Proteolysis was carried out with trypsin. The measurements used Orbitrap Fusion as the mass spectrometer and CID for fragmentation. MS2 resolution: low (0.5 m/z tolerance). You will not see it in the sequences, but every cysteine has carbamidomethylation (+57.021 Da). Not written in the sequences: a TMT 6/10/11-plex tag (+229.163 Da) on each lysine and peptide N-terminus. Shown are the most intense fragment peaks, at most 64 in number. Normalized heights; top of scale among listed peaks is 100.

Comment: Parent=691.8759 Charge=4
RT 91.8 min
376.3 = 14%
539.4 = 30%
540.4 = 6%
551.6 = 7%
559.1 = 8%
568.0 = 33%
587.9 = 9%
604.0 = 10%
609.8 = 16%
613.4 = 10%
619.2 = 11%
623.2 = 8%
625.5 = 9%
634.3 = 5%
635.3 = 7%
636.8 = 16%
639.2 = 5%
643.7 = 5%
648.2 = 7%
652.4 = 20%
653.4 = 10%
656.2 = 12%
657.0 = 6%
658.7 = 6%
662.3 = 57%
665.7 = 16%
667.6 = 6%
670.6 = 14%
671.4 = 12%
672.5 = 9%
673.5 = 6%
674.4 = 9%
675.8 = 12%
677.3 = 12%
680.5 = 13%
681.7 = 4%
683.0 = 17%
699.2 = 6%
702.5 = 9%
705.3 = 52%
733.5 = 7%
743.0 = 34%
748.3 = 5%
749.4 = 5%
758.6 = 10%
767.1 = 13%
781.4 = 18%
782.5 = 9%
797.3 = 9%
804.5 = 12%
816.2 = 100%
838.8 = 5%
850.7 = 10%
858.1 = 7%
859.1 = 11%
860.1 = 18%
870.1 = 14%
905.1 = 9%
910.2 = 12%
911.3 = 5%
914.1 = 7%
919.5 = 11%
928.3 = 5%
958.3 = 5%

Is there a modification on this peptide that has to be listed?
No, none.

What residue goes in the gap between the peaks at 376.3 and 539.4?
gap=163.1; residue=tyrosine (Y); residue mass=163.1

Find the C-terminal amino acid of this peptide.
Lysine, K.

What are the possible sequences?
EGAQKEGLMLDSHEELYK
Estimated probability: 0.99

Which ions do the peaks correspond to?
y1 376.3; y2 539.4; y3 652.4; y4 781.4; y7(2+) 568.0; y8(2+) 625.5; b10(2+) 758.6; b11(2+) 816.2; b13(2+) 928.3; b14(3+) 662.3; b15(3+) 705.3; b16(3+) 743.0; y2+i 540.4; y3+i 653.4; y4+i 782.5

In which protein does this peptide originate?
Cytoplasmic dynein 1 heavy chain 1 (DYNC1H1, Q14204), residues 3035 to 3052.

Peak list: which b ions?
b10, b11, b13, b14, b15 and b16.